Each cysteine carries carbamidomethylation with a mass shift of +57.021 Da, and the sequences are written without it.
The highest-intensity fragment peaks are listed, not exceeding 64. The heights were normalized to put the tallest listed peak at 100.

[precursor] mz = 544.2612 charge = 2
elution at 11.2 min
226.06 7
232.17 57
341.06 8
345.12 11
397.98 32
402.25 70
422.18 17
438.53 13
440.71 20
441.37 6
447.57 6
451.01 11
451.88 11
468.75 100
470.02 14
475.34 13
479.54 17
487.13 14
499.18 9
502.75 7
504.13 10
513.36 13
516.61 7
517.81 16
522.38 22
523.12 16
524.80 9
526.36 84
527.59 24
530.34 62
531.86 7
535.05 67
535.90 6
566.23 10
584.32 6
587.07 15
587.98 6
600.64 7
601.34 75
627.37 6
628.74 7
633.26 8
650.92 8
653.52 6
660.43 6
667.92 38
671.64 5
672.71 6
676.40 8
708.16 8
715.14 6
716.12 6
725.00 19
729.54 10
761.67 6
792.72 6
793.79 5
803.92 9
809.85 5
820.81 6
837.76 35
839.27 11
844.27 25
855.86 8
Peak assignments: 232.17 y2 +GR, 345.12 y3 +L, 402.25 y4 +G, 530.34 y5 +Q, 601.34 y6 +A, 729.54 y8 +GA, 422.18 y9++ +N, 487.13 b5, 584.32 y6-NH3, 341.06 b3-H2O, 839.27 b9-NH3, 535.05 prec-H2O++
Sequence: EDNGAAQGLGR
Match probability: 99%
Other contenders: none in contention
PTMs: none | Theoretical neutral mass: 1086.5054 Da | Precursor error: +2.2 ppm | Bonds covered: 7 of 10 | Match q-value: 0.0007 | Source protein: Formate acetyltransferase (C8U37_10680, A0A2T5IM95) | Protein positions: 258-268 | Taxon: Trichococcus patagoniensis

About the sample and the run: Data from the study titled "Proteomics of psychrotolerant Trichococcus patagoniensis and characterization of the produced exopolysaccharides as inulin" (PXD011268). The material is from Trichococcus patagoniensis. Cells lysed by French press; 40 µg protein run briefly on SDS gel, Coomassie stained, reduced and carbamidomethylated, cut into 4 slices, in-gel trypsin digestion; nanoLC–LTQ-Orbitrap XL MS/MS. Sample details: strain: DSM 18806T; material: cells; treatment: growth at 30 °C; extract: French press lysate, in-gel tryptic digest; fraction: gel slice b. Digested with trypsin. How were the ions fragmented? By CID. The fragment scans are low resolution (about ±0.5 m/z).